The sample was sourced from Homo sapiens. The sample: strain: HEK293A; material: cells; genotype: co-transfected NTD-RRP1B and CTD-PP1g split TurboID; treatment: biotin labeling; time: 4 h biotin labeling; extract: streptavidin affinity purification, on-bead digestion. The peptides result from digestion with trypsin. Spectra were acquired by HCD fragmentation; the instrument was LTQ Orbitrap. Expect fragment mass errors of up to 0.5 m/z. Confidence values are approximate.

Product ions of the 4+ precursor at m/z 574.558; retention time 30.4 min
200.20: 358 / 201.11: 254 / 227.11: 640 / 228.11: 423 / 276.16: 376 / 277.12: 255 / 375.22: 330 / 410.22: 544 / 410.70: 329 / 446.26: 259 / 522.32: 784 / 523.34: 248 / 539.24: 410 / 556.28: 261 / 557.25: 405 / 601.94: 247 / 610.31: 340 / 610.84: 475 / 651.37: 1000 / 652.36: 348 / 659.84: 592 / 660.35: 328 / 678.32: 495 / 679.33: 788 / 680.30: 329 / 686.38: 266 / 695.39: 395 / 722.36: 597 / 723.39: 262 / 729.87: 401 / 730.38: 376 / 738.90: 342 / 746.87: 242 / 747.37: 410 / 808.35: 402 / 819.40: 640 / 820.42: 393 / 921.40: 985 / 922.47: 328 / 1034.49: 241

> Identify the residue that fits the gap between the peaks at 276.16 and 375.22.
For a gap of 99.06, the match is valine (V), with residue mass 99.07.

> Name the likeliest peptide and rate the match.
KKIDSQRDFTVASPAEFVTR (confidence 99%)

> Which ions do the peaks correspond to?
y_5 651.37
y_4 522.32
y_7 819.40
y_6 722.36
b_11++ 659.84
y_7++ 410.22
y_10++ 539.24
b_12++ 695.39
y_7 iso1 820.42
y_2 276.16
y_5 iso1 652.36
b_13++ 738.90
b_10++ 610.31
y_3 375.22
b_12-H2O++ 686.38
y_6 iso1 723.39
y_4 iso1 523.34

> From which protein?
Acetyl-CoA carboxylase 1 (ACACA, Q13085), residues 92 to 111.

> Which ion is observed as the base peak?
m/z 651.37, ion y_5, the last 5 residues (EFVTR), charge 1+.

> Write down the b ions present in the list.
b10, b11, b12 and b13.